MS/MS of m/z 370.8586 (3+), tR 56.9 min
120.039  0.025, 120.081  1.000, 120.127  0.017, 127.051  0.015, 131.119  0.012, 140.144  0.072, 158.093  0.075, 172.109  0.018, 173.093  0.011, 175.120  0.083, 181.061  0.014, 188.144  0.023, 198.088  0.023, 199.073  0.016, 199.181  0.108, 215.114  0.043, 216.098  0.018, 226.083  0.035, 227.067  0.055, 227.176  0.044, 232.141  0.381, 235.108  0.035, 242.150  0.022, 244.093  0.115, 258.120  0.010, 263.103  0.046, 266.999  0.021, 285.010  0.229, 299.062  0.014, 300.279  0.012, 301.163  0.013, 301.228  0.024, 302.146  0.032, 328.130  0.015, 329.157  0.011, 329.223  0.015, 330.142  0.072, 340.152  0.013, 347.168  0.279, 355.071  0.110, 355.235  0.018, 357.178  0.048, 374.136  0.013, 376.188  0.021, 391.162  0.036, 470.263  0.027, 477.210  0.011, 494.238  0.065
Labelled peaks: 175.120 -> y1; 232.141 -> y2; 347.168 -> y3; 494.238 -> y4; 227.176 -> b2; 355.235 -> b3; 470.263 -> b4; 158.093 -> y1-17; 215.114 -> y2-17; 329.157 -> y3-18; 330.142 -> y3-17; 477.210 -> y4-17; 199.181 -> a2; 216.098 -> QD-28 internal; 235.108 -> DF-28 internal; 242.150 -> LQ internal; 244.093 -> QD internal; 263.103 -> DF internal; 357.178 -> LQD internal; 391.162 -> QDF internal; 120.081 -> immonium F
ID: LLQDFFN[+0.9840]GR 0.99
PTMs: deamidation on N7
Chemical formula: C51H75N13O15
Theoretical neutral mass: 1109.5506 Da
Precursor mass error: +3.1 ppm
Matched intensity: 74%
Bond coverage: 7 of 8
Species: Homo sapiens
Residues whose order the peaks leave open: none

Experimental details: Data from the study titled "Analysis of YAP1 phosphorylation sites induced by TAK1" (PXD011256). Material from Homo sapiens was analysed. Sample conditions: strain: HEK293T; material: cells; genotype: Flag-YAP with HA-TAK1 overexpression; extract: anti-Flag immunoprecipitate (YAP). The peptides result from digestion with trypsin. Fragment spectra were generated by HCD and measured on LTQ Orbitrap Elite.